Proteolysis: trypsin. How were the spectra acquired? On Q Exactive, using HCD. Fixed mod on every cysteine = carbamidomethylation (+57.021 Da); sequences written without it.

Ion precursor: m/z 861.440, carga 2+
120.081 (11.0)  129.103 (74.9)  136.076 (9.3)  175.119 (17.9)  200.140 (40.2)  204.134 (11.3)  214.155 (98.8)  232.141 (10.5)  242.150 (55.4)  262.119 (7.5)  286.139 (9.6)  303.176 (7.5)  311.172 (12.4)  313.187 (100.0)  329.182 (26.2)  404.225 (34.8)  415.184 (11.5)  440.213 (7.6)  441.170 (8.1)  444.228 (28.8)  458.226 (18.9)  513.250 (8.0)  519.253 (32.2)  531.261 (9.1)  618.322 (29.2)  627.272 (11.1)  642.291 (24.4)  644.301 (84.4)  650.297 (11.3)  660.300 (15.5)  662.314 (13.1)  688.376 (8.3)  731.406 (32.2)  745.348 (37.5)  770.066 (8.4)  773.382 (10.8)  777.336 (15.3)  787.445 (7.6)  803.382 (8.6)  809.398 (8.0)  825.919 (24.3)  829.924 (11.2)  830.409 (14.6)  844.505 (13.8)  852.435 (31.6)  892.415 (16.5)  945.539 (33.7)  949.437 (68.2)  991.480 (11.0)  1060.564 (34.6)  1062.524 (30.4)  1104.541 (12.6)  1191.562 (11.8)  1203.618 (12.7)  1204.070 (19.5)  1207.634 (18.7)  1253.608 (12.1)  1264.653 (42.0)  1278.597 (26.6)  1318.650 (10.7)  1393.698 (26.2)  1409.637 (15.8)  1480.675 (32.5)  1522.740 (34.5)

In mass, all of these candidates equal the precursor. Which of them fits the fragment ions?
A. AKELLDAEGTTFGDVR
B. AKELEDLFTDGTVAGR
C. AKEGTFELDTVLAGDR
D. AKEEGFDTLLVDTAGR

AKEEGFDTLLVDTAGR (D). Matched b and y ions by option: 7 for A, 8 for B, 9 for C and 22 for D.

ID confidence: secure
Explained peaks: 120.081 [F immonium] | 175.119 [y1] | 200.140 [b2] | 232.141 [y2] | 303.176 [y3] | 311.172 [b3-H2O] | 329.182 [b3] | 404.225 [y4] | 440.213 [b4-H2O] | 458.226 [b4] | 519.253 [y5] | 618.322 [y6] | 644.301 [b6-H2O] | 662.314 [b6] | 731.406 [y7] | 777.336 [b7] | 825.919 [y15 2+] | 852.435 [precursor-H2O 2+] | 945.539 [y9] | 991.480 [b9] | 1060.564 [y10] | 1203.618 [b11] | 1207.634 [y11] | 1264.653 [y12] | 1318.650 [b12] | 1393.698 [y13] | 1522.740 [y14]